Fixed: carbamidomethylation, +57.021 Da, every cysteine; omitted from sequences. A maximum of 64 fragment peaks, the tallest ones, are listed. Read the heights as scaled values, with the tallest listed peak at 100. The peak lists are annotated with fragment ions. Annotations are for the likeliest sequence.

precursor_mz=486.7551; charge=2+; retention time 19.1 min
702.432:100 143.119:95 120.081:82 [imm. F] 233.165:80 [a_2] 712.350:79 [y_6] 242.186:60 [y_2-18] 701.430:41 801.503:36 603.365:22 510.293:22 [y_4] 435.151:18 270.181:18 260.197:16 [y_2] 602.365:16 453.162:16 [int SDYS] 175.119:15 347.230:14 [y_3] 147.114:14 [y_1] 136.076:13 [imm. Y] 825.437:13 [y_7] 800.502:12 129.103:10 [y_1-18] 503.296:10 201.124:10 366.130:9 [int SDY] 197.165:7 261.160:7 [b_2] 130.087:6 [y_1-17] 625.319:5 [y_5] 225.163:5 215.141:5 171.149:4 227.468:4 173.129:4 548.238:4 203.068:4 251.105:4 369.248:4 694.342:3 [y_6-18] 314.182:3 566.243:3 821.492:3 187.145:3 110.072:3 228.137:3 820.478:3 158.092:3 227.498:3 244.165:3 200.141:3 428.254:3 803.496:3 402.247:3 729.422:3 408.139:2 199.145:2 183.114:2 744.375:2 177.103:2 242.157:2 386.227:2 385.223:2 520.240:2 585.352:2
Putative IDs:
  FISDYSLK	0.99
PTMs: none
Molecular formula: C46H69N9O14
Monoisotopic mass: 971.4964 Da
Precursor error: -0.8 ppm
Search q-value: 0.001
Residues the ladder does not order: none

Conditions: Proteolysis was carried out with trypsin. Setup: Q Exactive HF, HCD.